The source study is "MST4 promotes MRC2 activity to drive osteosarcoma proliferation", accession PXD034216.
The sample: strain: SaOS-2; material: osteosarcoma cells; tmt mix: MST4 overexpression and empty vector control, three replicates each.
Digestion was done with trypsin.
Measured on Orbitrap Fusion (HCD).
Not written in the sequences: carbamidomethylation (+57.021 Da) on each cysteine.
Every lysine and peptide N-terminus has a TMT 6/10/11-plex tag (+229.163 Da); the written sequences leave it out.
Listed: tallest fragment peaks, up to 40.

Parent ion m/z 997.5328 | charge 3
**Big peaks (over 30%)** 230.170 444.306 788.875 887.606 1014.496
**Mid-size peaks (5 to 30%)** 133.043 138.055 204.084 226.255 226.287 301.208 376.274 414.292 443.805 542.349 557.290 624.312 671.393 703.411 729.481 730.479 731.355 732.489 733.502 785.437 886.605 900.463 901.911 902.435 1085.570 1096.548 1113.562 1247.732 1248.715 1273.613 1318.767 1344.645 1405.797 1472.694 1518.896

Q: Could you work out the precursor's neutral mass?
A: 2989.577 Da = 3 × (m/z − 1.00728).

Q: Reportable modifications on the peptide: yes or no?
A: No.

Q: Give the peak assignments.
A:
444.306,y4++
887.606,y4+
230.170,intact tag
1014.496,b7+
1113.562,b8+
900.463,b6+
542.349,b3+
301.208,b1+
414.292,b2+
1405.797,y10+
671.393,b4+
1344.645,b10+
133.043,C(cam) immonium
1273.613,b9+
376.274,y1+
785.437,b5+
1472.694,b11+
703.411,y10++
1247.732,y8+
1518.896,y11+
1085.570,a8+
1318.767,y9+
1096.548,b8-NH3+

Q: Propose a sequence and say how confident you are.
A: ALQENDNVCAQLSAGSTDPGKK
Certainty: very strong

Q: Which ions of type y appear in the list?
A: y1, y4, y8, y9, y10 and y11.